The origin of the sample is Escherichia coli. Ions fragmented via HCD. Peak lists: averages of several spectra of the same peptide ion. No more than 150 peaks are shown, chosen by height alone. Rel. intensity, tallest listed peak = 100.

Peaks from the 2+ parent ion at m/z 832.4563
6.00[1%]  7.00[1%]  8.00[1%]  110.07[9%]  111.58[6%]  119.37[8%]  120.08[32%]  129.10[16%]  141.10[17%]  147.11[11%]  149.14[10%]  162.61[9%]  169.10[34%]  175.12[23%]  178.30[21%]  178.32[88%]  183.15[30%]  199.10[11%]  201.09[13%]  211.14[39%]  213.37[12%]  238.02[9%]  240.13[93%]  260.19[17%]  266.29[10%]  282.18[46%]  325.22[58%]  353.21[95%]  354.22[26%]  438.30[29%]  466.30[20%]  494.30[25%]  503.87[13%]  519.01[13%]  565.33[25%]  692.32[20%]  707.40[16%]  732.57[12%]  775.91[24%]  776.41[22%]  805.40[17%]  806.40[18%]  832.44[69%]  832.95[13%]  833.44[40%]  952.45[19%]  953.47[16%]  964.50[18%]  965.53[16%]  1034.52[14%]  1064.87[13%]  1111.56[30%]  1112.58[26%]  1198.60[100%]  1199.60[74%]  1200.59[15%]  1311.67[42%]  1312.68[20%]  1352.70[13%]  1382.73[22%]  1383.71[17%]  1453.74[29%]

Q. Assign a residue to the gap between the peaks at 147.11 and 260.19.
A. The two peaks differ by 113.08; this matches leucine or isoleucine (L/I), residue mass 113.08.

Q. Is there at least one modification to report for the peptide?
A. No, there is none to report.

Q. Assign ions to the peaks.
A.
- 147.11: y(1)
- 260.19: y(2)
- 494.30: y(4)
- 565.33: y(5)
- 707.40: y(7)
- 964.50: y(9)
- 1111.56: y(10)
- 1198.60: y(11)
- 1311.67: y(12)
- 1382.73: y(13)
- 1453.74: y(14)
- 775.91: y(15)++
- 211.14: b(2)
- 282.18: b(3)
- 353.21: b(4)
- 466.30: b(5)
- 129.10: y(1)-H2O
- 183.15: a(2)
- 325.22: a(4)
- 438.30: a(5)
- 832.44: precursor++
- 141.10: int. PA-CO
- 169.10: int. PA
- 240.13: int. PAA
- 120.08: immonium F
- 354.22: b(4) M+1
- 776.41: y(15)++ M+1
- 832.95: precursor++ M+1
- 1112.58: y(10) M+1
- 1199.60: y(11) M+1
- 1200.59: y(11) M+2
- 1312.68: y(12) M+1
- 1383.71: y(13) M+1

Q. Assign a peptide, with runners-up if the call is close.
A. LPAAISFEQAAASFLK (prob. 0.99)

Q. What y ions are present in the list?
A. y1, y2, y4, y5, y7, y9, y10, y11, y12, y13, y14 and y15.